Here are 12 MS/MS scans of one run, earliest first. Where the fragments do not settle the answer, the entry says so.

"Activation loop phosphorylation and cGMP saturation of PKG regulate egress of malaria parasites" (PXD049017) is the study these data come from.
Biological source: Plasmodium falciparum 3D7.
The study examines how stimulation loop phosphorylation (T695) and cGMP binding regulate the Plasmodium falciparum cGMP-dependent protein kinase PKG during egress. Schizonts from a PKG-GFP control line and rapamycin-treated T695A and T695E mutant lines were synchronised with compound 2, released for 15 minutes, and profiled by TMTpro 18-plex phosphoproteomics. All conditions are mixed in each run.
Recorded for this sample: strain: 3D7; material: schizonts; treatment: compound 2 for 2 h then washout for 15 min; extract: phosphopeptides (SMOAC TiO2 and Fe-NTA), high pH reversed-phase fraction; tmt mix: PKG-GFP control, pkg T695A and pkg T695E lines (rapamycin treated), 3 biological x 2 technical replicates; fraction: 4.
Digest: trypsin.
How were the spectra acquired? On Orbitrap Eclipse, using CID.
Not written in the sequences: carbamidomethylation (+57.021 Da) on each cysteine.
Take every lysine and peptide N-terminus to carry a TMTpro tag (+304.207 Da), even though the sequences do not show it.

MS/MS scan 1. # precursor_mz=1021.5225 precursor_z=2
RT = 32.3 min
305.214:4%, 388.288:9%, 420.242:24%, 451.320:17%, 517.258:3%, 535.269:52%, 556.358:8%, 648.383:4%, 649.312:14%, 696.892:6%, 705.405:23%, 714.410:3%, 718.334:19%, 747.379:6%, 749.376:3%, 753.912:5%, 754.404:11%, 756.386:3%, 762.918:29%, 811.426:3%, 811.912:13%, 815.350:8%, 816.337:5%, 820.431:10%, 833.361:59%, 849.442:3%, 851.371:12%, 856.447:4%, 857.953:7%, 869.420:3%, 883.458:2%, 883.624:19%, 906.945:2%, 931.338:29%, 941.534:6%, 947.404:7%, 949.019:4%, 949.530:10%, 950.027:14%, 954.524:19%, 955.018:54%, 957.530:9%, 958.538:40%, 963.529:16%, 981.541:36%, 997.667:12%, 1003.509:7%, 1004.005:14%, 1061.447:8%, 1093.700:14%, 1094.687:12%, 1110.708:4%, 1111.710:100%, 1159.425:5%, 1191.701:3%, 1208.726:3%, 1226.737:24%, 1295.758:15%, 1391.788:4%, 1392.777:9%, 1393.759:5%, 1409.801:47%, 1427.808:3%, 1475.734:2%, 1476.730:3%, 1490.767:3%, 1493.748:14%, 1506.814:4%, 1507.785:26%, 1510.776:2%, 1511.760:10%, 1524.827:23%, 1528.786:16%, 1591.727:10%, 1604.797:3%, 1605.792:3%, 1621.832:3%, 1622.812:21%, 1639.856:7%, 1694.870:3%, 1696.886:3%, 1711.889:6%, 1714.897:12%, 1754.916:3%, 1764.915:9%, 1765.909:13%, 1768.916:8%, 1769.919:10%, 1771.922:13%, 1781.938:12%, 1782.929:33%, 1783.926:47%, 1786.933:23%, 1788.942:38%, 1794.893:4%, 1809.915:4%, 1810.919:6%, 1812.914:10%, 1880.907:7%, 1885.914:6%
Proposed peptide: DDNS[Phospho]DNNKK [0.99]
Molecular formula: C63[13C]21H140N17[15N]6O32P; Share of listed intensity explained: 50%; Protein: Ran-specific GTPase-activating protein 1, putative (PF3D7_0419600, Q76NN6); Taxon: Plasmodium falciparum
Identified fragments: y4 = 1111.710 | b5-H3PO4 = 833.361 | b2 = 535.269 | y7-H3PO4 = 1409.801 | y8-H3PO4++ = 762.918 | b5 = 931.338 | y7 = 1507.785 | b1 = 420.242 | y5 = 1226.737 | y8-H3PO4 = 1524.827 | y7-H3PO4++ = 705.405 | y8 = 1622.812 | b4-H3PO4 = 718.334 | y2 = 883.624 | y1 = 451.320 | y6-H3PO4 = 1295.758 | b3 = 649.312 | y4-H2O = 1093.700 | b8-H3PO4 = 1493.748 | y8++ = 811.912 | y3 = 997.667 | y4-NH3 = 1094.687 | b8 = 1591.727 | y4++ = 556.358 | b7-H3PO4 = 1061.447 | b6-H3PO4 = 947.404 | b8-H3PO4++ = 747.379 | b7 = 1159.425 | y6-H3PO4++ = 648.383 | intact tag = 305.214 | y5-H2O = 1208.726 | y8-NH3 = 1605.792 | b2-H2O = 517.258 | y8-H2O = 1604.797

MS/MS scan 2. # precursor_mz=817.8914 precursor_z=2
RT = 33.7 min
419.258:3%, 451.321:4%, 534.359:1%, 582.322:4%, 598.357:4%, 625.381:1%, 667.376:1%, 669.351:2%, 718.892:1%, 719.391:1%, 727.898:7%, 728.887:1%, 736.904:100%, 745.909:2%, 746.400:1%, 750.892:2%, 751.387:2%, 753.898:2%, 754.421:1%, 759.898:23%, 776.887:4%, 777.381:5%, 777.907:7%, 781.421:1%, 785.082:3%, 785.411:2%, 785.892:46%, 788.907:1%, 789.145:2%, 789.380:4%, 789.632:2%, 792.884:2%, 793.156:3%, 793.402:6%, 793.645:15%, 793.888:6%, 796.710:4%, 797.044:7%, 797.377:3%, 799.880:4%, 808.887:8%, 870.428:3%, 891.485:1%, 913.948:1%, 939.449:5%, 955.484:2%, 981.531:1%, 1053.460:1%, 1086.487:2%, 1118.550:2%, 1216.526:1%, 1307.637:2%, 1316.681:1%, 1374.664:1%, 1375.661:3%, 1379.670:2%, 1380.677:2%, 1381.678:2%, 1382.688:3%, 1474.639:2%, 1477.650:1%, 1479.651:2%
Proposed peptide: NYSSNS[Phospho]M[Oxidation]K [0.90]
Molecular formula: C53[13C]14H110N13[15N]4O25PS; Share of listed intensity explained: 26%; Protein: Uncharacterized protein (PF3D7_1243400, Q8I4Z6); Taxon: Plasmodium falciparum
Identified fragments: prec-CH4SO++ = 785.892 | prec-H2O++ = 808.887 | b6-H3PO4 = 939.449 | b2 = 582.322 | y2 = 598.357 | y1 = 451.321 | b1 = 419.258 | b5 = 870.428 | y7-H3PO4 = 1118.550 | y6-H3PO4 = 955.484 | b3 = 669.351 | b7-H3PO4 = 1086.487 | y2-CH4SO = 534.359 | y4-H3PO4 = 781.421 | y3-H3PO4 = 667.376 | y6 = 1053.460 | y7 = 1216.526

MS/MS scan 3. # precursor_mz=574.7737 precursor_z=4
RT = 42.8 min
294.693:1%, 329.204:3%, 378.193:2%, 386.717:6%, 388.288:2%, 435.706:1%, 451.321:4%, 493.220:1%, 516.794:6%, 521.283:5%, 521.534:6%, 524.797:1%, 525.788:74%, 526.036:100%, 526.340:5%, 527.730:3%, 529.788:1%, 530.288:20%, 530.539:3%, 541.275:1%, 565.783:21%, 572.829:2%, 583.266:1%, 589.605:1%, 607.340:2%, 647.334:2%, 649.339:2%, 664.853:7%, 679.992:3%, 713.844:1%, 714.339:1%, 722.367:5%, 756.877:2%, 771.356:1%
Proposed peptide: EKYDS[Phospho]DDS[Phospho]HK [0.90]
Molecular formula: C74[13C]21H151N17[15N]6O37P2; Share of listed intensity explained: 13%; Protein: Basal complex protein BCP1 (PF3D7_1436200, Q8ILA2); Taxon: Plasmodium falciparum
Identified fragments: b6-H3PO4++ = 664.853 | y4-H3PO4++ = 386.717 | b7-H3PO4++ = 722.367 | y1 = 451.321 | y3-H3PO4++ = 329.204 | y6-H3PO4++ = 527.730 | y3++ = 378.193 | b4++ = 572.829 | b5-H3PO4++ = 607.340 | y4++ = 435.706 | b7++ = 771.356 | b6++ iso1 = 714.339 | b6++ = 713.844 | y2++ = 294.693 | y5++ = 493.220

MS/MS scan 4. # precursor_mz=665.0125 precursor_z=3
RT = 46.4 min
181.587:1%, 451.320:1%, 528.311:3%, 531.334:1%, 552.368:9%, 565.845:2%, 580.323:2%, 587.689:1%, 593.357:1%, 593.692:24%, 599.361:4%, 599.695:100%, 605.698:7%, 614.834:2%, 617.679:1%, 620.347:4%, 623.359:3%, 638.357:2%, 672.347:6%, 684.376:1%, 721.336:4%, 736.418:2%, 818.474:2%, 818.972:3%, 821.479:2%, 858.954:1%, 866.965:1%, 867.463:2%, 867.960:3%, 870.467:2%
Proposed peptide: PGS[Phospho]TKS[Phospho]DTK [0.98]
Molecular formula: C61[13C]21H142N14[15N]6O31P2; Share of listed intensity explained: 16%; Protein: DNA/RNA-binding protein ALBA2 (ALBA2, Q8IDN4); Taxon: Plasmodium falciparum
Identified fragments: y2 = 552.368 | b7-H3PO4++ = 672.347 | b7++ = 721.336 | b3-H3PO4 = 528.311 | b6-H3PO4++ = 614.834 | b5++ = 580.323 | y4-H3PO4 = 736.418 | b5-H3PO4++ = 531.334 | y1 = 451.320 | y6++ = 684.376

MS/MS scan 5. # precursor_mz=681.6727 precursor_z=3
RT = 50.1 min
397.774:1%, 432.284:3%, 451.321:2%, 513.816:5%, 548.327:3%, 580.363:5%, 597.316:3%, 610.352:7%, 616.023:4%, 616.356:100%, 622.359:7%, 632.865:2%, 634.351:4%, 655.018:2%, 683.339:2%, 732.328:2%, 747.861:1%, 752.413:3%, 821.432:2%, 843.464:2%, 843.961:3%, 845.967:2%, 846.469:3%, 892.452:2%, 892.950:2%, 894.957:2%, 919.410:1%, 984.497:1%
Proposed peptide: GKS[Phospho]YS[Phospho]GDEK [0.99]
Molecular formula: C64[13C]21H140N14[15N]6O32P2; Share of listed intensity explained: 18%; Protein: Trophozoite exported protein 1 (TEX1, Q6LFN2); Taxon: Plasmodium falciparum
Identified fragments: y2 = 580.363 | b4-H3PO4++ = 513.816 | y4 = 752.413 | b5-H3PO4++ = 597.316 | b3-H3PO4++ = 432.284 | b7++ = 732.328 | b7-H3PO4++ = 683.339 | y5-H3PO4 = 821.432 | y1 = 451.321 | y6-H3PO4 = 984.497 | y5 = 919.410 | b8-H3PO4++ = 747.861 | b2++ = 397.774

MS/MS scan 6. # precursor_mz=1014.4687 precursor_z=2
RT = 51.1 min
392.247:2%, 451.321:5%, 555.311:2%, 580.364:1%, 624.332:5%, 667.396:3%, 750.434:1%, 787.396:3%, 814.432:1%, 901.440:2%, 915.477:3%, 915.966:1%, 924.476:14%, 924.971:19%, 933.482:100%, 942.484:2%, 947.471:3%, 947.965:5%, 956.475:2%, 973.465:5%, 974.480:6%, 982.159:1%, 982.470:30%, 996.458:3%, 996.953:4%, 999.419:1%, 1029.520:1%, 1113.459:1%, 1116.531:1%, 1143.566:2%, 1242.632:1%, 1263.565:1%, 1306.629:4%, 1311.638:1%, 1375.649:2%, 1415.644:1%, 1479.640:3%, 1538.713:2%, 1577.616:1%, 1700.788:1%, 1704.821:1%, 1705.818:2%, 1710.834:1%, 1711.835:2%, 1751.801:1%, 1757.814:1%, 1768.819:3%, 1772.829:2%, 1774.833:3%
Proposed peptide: SYS[Phospho]YNNTM[Oxidation]SEK [0.99]
Molecular formula: C71[13C]14H133N16[15N]4O32PS; Share of listed intensity explained: 30%; Protein: Putative histone-lysine N-methyltransferase 1 (SET1, C6KTD2); Taxon: Plasmodium falciparum
Identified fragments: prec-CH4SO++ = 982.470 | b3-H3PO4 = 624.332 | y1 = 451.321 | y8 = 1306.629 | y3 = 667.396 | b4-H3PO4 = 787.396 | b10-H3PO4 = 1479.640 | y5 = 915.477 | b2 = 555.311 | y7 = 1143.566 | b1 = 392.247 | y9-H3PO4 = 1375.649 | b5-H3PO4 = 901.440 | y10-H3PO4 = 1538.713 | y4 = 814.432 | y6 = 1029.520 | b5 = 999.419 | b8-H3PO4 = 1263.565 | y2 = 580.364 | b10 = 1577.616 | y4-CH4SO = 750.434 | b7-H3PO4 = 1116.531 | b6 = 1113.459 | y8-CH4SO = 1242.632

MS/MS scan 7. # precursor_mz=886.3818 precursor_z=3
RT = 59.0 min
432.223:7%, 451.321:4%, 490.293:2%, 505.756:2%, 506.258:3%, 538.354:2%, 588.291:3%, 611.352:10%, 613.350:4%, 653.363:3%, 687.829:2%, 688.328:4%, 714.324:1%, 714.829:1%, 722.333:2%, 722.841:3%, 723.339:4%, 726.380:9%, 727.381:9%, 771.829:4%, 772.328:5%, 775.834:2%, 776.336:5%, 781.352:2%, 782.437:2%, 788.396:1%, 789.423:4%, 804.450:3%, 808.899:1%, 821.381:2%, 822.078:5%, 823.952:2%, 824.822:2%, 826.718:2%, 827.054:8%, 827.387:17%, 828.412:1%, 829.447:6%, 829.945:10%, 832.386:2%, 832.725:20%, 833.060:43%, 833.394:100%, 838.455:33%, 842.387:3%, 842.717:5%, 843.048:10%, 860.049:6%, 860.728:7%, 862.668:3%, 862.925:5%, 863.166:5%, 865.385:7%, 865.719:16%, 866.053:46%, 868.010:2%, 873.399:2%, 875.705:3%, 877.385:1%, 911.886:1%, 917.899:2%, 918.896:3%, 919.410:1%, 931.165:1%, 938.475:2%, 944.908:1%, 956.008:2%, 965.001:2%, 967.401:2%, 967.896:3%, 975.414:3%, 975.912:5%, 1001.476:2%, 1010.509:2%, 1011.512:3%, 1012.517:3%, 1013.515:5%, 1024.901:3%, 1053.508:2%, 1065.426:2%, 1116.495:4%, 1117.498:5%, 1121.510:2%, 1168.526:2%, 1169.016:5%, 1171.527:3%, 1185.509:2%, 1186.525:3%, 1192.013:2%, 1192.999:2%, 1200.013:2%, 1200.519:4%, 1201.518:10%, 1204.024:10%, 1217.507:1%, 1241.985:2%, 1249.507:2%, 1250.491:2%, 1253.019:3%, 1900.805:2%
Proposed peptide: GQYSNM[Oxidation]DS[Phospho]SNYFHDCK [0.75]; or GQYSNM[Oxidation]DSS[Phospho]NYFHDCK [0.10]
Localization is not certain.
Protein: choline-phosphate cytidylyltransferase (PF3D7_1316600, Q8IEE9); Taxon: Plasmodium falciparum
Identified fragments (top candidate): y2 = 611.352 | y3 = 726.380 | y4++ = 432.223 | b7 iso1 = 1117.498 | y1 = 451.321 | b7 = 1116.495 | b3 = 653.363 | y5 iso2 = 1012.517 | y5 iso1 = 1011.512 | b8-H3PO4 = 1185.509 | y5 = 1010.509 | y8++ = 687.829 | y5++ = 505.756 | b2 = 490.293 | b6 = 1001.476 | y9-H3PO4++ = 722.333

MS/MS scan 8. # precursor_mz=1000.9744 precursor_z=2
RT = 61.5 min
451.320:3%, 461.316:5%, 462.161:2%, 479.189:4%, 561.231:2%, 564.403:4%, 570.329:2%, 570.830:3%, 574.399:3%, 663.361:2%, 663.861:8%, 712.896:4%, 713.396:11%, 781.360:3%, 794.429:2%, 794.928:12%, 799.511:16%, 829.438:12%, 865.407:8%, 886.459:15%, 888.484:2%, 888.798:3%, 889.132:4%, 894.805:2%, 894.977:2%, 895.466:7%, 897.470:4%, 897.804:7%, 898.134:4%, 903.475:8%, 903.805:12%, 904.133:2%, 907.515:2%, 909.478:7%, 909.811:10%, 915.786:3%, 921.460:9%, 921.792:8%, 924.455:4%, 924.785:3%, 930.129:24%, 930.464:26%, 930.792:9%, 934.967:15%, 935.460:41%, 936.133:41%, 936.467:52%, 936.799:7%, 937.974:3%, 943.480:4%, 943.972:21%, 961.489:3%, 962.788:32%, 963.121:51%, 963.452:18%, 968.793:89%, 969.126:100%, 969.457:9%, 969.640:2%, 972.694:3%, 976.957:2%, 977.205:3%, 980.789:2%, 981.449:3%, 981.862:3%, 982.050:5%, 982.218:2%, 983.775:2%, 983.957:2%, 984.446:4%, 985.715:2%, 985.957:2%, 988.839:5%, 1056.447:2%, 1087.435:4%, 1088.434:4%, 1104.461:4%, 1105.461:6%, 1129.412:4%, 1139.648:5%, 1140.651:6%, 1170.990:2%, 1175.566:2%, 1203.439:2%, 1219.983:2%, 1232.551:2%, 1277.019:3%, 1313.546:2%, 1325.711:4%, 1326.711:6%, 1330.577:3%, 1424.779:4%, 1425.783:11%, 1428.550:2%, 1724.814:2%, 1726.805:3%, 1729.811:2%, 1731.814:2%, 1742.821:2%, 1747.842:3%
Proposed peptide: RLPQPNEGEVYS[Phospho]NN [0.90]
Molecular formula: C76[13C]7H131N22[15N]2O31P; Share of listed intensity explained: 7%; Protein: Ubiquitin-conjugating enzyme E2, putative (PF3D7_0305700, O97241); Taxon: Plasmodium falciparum
Identified fragments: b4 = 799.511 | b7 iso1 = 1140.651 | b7 = 1139.648 | b1 = 461.316 | b10 = 1424.779 | y10-H3PO4 = 1104.461 | y4-H3PO4 = 479.189 | b9 = 1325.711 | b10++ = 712.896 | b2 = 574.399 | b7++ iso1 = 570.830 | b11++ = 794.429 | b7++ = 570.329 | b9++ = 663.361

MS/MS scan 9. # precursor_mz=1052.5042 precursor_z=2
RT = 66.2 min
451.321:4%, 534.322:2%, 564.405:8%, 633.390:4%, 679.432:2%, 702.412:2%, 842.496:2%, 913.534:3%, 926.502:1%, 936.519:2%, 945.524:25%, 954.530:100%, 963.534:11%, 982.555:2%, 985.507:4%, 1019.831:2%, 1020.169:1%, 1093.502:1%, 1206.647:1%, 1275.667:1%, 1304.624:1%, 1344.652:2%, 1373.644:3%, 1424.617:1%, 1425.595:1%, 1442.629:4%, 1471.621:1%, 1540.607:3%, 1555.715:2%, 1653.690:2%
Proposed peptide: TQVS[Phospho]SHS[Phospho]AYDLK [0.98]
Molecular formula: C73[13C]14H142N18[15N]4O33P2; Share of listed intensity explained: 25%; Protein: Trophozoite stage antigen (PF3D7_0318700, Q9NDU5); Taxon: Plasmodium falciparum
Identified fragments: y2 = 564.405 | b10-H3PO4 = 1442.629 | b3 = 633.390 | y1 = 451.321 | y5 = 913.534 | b10 = 1540.607 | y9-H3PO4 = 1373.644 | y3 = 679.432 | b11-H3PO4 = 1555.715 | b4-H3PO4 = 702.412 | y6-H3PO4 = 982.555 | b2 = 534.322 | b11 = 1653.690 | y4 = 842.496 | y8-H3PO4 = 1206.647 | y8 = 1304.624 | b6-H3PO4 = 926.502 | b7-H3PO4 = 1093.502 | y9 = 1471.621

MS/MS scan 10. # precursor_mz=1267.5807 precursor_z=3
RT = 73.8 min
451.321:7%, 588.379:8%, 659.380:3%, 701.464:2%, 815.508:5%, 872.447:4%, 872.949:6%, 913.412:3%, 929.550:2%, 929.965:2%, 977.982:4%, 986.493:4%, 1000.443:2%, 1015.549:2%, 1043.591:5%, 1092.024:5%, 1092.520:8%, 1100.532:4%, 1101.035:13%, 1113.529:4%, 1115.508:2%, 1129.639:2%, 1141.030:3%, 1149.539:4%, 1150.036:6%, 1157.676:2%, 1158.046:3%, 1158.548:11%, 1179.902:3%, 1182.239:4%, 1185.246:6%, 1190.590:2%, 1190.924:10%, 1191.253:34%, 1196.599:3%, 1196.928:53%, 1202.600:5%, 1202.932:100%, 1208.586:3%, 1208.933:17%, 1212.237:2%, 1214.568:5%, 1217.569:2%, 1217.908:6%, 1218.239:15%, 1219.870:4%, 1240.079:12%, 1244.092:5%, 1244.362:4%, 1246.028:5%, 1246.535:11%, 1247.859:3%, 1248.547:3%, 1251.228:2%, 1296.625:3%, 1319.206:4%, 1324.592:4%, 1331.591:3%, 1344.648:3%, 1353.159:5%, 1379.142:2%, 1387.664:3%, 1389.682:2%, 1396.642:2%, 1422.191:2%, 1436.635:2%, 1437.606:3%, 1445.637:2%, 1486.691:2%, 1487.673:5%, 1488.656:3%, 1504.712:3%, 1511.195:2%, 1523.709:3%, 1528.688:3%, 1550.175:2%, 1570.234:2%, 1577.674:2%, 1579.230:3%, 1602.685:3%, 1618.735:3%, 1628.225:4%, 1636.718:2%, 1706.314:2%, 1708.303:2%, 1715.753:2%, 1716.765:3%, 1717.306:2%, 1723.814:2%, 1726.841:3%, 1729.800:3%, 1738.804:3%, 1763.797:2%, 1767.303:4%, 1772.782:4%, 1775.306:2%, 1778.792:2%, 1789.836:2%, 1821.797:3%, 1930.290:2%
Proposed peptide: RES[Phospho]SS[Phospho]SLLYNNNNNNNMNNINNNIHK [0.20]; or RES[Phospho]S[Phospho]SSLLYNNNNNNNMNNINNNIHK [0.20]; or RESS[Phospho]S[Phospho]SLLYNNNNNNNMNNINNNIHK [0.15]; or RES[Phospho]SSS[Phospho]LLYNNNNNNNMNNINNNIHK [0.15]; or other [0.30]
Localization is not certain.
Identified fragments (top candidate): y2 = 588.379 | y16-NH3++ iso1 = 1092.520 | y1 = 451.321 | y12++ iso1 = 872.949 | y16-NH3++ = 1092.024 | y6 = 1043.591 | y4 = 815.508 | y16++ = 1100.532 | y12++ = 872.447 | y14-NH3++ = 977.982 | b7-H3PO4 = 1113.529 | y14++ = 986.493 | b8 = 1324.592 | b3-H3PO4 = 659.380 | b5-H3PO4 = 913.412 | b11 iso1 = 1716.765 | y5 = 929.550 | b6-H3PO4 = 1000.443 | b11 = 1715.753 | y3 = 701.464 | b9-H3PO4 = 1389.682

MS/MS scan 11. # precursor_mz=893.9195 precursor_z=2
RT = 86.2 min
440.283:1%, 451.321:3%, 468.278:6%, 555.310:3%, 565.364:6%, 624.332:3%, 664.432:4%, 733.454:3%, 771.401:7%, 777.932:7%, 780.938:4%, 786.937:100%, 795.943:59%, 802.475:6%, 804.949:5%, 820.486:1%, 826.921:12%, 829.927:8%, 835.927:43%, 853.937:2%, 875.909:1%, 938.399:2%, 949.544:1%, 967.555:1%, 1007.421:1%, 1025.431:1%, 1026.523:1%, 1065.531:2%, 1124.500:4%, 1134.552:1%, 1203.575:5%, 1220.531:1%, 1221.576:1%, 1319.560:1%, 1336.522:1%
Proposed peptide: YSS[Phospho]FSS[Phospho]VNK [0.70]; or YSS[Phospho]FS[Phospho]SVNK [0.30]
Localization is not certain.
Identified fragments (top candidate): b4-H3PO4 = 771.401 | b1 = 468.278 | y2 = 565.364 | b7-H3PO4 = 1124.500 | y3 = 664.432 | b3-H3PO4 = 624.332 | y4-H3PO4 = 733.454 | y1 = 451.321 | b2 = 555.310 | b5-H2O = 938.399 | y6 = 1065.531 | b6-H3PO4 = 1025.431 | b8 = 1336.522 | y5-H3PO4 = 820.486 | y6-H3PO4 = 967.555 | y7-H3PO4 = 1134.552 | a1 = 440.283 | y8-H3PO4 = 1221.576 | y8 = 1319.560

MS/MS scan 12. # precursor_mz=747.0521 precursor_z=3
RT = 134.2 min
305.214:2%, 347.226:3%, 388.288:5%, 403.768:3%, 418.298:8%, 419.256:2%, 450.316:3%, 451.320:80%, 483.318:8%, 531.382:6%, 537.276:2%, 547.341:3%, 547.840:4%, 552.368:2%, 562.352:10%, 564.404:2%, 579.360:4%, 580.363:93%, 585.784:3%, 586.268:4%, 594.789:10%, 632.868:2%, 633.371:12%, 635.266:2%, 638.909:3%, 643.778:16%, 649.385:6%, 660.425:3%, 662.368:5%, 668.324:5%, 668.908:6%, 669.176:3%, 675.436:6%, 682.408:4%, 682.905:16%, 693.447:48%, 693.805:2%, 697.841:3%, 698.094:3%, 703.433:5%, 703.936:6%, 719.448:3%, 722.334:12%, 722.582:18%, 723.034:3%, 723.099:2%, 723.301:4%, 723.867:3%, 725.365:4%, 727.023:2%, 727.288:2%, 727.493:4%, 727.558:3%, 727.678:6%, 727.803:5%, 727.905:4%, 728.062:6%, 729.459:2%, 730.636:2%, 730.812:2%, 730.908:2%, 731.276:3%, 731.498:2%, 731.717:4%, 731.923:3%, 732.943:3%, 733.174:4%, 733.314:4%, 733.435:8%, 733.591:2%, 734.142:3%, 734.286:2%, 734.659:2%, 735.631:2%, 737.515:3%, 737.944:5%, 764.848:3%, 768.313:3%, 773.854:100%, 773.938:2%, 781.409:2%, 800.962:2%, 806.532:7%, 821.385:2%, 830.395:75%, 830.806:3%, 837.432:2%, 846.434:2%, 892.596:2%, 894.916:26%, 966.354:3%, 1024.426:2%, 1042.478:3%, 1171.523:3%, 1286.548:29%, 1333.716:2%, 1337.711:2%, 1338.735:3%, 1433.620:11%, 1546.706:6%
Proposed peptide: IINS[Phospho]DDEDFLLEK [0.99]
Molecular formula: C84[13C]14H158N17[15N]4O35P; Share of listed intensity explained: 38%; Protein: Glycosylphosphatidylinositol anchor attachment 1 protein, putative (PF3D7_1369000, C0H5L4); Taxon: Plasmodium falciparum
Identified fragments: y2 = 580.363 | y1 = 451.320 | y3 = 693.447 | b8 = 1286.548 | b9 = 1433.620 | y2-H2O = 562.352 | b1 = 418.298 | y4 = 806.532 | b10 = 1546.706 | b2 = 531.382 | y3-H2O = 675.436 | b6 = 1042.478 | b7 = 1171.523 | y4++ = 403.768 | y3++ = 347.226 | intact tag = 305.214